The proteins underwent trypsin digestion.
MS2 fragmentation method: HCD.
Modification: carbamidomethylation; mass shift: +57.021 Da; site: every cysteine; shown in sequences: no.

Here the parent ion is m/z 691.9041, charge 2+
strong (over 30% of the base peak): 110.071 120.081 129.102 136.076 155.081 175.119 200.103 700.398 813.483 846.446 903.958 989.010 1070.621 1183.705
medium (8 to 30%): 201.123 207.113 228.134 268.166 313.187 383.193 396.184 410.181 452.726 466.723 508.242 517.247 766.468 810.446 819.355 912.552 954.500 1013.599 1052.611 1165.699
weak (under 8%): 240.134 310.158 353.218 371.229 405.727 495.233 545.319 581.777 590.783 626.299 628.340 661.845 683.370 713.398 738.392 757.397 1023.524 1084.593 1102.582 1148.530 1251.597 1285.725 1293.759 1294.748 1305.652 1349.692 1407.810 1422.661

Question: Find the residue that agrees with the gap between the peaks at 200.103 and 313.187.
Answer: The gap equals 113.084 and corresponds to leucine or isoleucine (L/I), which has a residue mass of 113.084.

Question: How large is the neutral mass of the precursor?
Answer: 1381.794 Da, calculated as (m/z − 1.00728) × 2.

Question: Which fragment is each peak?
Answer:
175.119 → y1
200.103 → b2
201.123 → internal-TV
313.187 → b3
371.229 → internal-IGTV
683.370 → y6-17
700.398 → y6
813.483 → y7
912.552 → y8
1013.599 → y9
1052.611 → y10-18
1070.621 → y10
1165.699 → y11-18
1183.705 → y11
1293.759 → y12-18
1294.748 → y12-17

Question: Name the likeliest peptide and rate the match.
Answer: AQIGTVLPSLIDR
ID confidence: near certain

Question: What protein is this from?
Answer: CLIP-associating protein 1 (CLASP1, Q7Z460), residues 87 to 99.

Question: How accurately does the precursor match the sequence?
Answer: That is an error of +0.5 ppm, since the calculated m/z is 691.9037.

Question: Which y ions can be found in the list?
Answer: y1, y6, y7, y8, y9, y10 and y11.

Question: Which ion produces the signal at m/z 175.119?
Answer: You are looking at y1 at m/z 175.119, which corresponds to the last residue (R), charge 1+.